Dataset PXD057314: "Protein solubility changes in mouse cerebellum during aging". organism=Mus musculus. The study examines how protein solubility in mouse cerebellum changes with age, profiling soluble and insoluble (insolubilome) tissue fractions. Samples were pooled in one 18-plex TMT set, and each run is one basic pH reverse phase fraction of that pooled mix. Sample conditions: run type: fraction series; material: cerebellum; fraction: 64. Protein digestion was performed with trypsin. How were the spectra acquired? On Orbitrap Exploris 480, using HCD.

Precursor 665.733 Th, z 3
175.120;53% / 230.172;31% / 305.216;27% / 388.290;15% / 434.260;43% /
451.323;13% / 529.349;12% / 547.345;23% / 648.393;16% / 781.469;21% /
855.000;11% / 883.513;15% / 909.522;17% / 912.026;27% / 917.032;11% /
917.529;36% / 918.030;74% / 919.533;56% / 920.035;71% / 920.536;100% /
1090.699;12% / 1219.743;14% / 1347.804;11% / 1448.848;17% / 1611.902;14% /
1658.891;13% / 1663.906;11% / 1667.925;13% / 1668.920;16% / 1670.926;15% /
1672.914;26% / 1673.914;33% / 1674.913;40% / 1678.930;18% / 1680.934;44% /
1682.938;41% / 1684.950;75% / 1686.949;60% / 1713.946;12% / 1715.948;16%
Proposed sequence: (tmtpro)-ELTQEEK(tmtpro)LQLR, confident, 99%
Calculated monoisotopic mass: 1994.1657 Da | Intensity explained: 21% | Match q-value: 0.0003
Annotated peaks: y1 175.120 | b1 434.260 | cleaved tag 305.216 | b2 547.345 | y10++ 781.469 | y9 1448.848 | b3 648.393 | y7 1219.743 | y4 529.349 | y6 1090.699 | y8 1347.804